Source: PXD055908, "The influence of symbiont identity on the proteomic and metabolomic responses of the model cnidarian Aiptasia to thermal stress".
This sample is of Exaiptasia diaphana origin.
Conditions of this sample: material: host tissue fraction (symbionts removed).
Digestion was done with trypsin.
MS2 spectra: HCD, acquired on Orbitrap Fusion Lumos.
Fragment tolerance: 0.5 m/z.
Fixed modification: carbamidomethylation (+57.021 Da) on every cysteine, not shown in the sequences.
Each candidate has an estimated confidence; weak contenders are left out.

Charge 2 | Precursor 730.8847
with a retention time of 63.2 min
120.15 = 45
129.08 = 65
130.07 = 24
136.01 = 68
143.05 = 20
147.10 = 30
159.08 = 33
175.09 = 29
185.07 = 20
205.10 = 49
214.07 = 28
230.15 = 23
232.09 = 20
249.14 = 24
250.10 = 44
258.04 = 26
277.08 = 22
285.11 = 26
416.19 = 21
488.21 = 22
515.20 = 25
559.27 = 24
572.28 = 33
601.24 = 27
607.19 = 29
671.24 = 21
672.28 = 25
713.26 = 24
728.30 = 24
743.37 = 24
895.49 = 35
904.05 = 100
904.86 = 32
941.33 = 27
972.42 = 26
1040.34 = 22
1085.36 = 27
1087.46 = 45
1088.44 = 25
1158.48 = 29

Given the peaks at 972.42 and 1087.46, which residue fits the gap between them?
A residue mass of 115.03, that of aspartate (D), matches the observed gap of 115.04.

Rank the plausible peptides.
SGSAADTQAIADIIK
Estimated probability: 99%

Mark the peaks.
147.10 y1 | 488.21 y4 | 559.27 y5 | 672.28 y6 | 743.37 y7 | 972.42 y9 | 1087.46 y10 | 1158.48 y11 | 232.09 b3 | 214.07 b3-H2O | 285.11 b4-H2O

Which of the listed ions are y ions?
y1, y4, y5, y6, y7, y9, y10 and y11.